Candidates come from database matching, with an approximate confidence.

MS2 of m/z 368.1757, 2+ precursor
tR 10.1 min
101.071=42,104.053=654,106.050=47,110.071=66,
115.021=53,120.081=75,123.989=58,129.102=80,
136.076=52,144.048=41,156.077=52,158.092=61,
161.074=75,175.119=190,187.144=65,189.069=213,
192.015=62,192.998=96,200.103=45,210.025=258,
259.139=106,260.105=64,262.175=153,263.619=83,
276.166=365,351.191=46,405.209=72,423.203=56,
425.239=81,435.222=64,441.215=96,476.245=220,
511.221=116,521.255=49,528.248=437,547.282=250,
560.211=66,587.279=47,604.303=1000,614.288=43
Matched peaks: y1 +R at 175.119; y2 +T at 276.166; y3 +E at 405.209; y4 +A at 476.245; y5 +A at 547.282; y6 +G at 604.303; b2 +MG at 189.069; b3 +A at 260.105; y1-NH3 at 158.092; y2-NH3 at 259.139; y6-NH3 at 587.279; a2 at 161.074; internal-GAA at 200.103; Imm-M at 104.053
Ranked matches:
1) MGAAETR [0.99]
Molecular formula: C28H50N10O11S; Mass error: -1.7 ppm; Bond coverage: 6 of 6; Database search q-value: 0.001; Residues the ladder does not order: none

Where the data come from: Digestion: trypsin. Run on Q Exactive.